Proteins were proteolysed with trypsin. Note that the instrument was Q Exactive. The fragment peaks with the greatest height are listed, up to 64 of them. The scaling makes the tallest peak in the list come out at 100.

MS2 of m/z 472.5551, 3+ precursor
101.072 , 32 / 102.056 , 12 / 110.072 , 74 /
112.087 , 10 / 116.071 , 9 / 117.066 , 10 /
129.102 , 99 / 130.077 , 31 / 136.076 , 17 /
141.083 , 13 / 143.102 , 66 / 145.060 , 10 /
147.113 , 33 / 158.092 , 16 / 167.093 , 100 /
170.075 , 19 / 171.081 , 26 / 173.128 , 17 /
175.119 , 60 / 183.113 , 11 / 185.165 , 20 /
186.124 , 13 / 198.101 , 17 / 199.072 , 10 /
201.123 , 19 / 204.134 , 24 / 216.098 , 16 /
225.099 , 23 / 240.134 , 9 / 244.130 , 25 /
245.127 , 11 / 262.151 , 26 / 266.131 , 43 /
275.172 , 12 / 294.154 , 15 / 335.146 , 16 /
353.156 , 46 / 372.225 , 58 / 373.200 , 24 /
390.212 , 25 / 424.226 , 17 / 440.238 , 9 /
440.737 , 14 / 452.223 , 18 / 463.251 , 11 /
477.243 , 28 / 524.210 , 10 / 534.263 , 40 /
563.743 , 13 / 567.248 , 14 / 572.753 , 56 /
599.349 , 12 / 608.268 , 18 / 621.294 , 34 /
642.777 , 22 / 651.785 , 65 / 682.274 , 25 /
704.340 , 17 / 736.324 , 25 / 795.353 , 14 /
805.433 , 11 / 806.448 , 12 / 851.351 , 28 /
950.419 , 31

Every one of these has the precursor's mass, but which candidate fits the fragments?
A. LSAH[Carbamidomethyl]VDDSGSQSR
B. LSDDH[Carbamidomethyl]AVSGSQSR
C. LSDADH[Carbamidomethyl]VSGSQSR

A; LSAH[Carbamidomethyl]VDDSGSQSR.

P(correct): 0.90
What each peak is: {"175.119": "y1", "262.151": "y2", "390.212": "y3", "477.243": "y4", "534.263": "y5", "621.294": "y6", "736.324": "y7", "851.351": "y8", "950.419": "y9", "572.753": "y10++", "608.268": "y11++", "651.785": "y12++", "201.123": "b2", "158.092": "y1-NH3", "245.127": "y2-NH3", "563.743": "y10-H2O++", "642.777": "y12-H2O++", "183.113": "b2-H2O", "173.128": "a2", "335.146": "int(SAH[Carbamidomethyl]-H2O)", "353.156": "int(SAH[Carbamidomethyl])", "452.223": "int(SAH[Carbamidomethyl]V)", "524.210": "int(H[Carbamidomethyl]VDD)", "101.072": "imm. Q", "110.072": "imm. H", "112.087": "imm. R-NH3"}